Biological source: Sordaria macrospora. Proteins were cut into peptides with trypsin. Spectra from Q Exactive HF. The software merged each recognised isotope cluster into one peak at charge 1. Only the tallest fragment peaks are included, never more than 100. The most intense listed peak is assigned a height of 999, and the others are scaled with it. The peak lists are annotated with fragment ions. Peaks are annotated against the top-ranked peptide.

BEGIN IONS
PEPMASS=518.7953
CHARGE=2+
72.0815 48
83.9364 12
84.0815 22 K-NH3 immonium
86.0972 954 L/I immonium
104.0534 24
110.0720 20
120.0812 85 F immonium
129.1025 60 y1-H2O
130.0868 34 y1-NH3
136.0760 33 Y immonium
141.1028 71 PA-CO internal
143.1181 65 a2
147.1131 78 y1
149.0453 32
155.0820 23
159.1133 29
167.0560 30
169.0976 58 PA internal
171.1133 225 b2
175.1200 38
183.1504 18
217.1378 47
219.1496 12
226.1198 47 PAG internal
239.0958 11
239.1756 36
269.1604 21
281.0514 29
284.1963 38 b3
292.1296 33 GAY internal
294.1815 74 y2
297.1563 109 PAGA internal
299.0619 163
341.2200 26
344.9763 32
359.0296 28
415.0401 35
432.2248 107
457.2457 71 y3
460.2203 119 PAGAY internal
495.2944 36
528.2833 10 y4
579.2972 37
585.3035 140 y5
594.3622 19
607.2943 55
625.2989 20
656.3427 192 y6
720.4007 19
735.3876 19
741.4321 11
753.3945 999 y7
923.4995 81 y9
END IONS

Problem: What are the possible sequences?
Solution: IGLPAGAYFK
Chance of being right: 99%
Close rivals: n/a

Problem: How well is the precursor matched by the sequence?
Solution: Calculation gives m/z 518.7949, hence an error of +0.7 ppm.

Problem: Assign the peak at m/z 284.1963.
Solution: m/z 284.1963 corresponds to b3, i.e. the first 3 residues (IGL), charge 1+.